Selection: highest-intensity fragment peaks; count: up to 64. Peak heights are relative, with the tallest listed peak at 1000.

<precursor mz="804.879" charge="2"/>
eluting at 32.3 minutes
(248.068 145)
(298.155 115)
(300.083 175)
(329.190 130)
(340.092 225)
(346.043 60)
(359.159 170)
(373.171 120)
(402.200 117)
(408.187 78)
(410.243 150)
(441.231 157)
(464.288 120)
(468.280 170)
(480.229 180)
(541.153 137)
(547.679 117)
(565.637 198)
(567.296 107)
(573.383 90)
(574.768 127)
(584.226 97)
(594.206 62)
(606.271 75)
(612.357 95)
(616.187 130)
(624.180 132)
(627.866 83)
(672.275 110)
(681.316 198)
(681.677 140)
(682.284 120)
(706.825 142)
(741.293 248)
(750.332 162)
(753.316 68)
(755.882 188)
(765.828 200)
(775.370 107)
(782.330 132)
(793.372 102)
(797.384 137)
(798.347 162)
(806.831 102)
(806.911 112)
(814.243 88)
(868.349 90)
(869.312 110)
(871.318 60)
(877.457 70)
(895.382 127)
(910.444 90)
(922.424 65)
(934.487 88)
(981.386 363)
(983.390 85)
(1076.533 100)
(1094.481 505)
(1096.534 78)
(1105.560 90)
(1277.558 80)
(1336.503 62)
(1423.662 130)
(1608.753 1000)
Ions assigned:
981.386: y8
1094.481: y9 +L
1423.662: y12 +ESL
402.200: b4
1277.558: y11-NH3
1608.753: prec
Top hit: GKESLLLDC[+57.0215]DTSDR
Match confidence: 0.90
Matched intensity: 24%; Cleavages seen: 4 of 13; Measured neutral mass: 1607.743 Da

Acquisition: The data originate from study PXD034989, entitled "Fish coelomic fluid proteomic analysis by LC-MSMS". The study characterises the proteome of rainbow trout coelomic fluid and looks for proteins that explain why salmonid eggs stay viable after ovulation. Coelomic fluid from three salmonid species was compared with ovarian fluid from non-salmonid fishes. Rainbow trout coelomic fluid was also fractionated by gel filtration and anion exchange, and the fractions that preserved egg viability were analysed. Proteins were cut into peptides with trypsin. Mass spectrometer used: timsTOF Pro.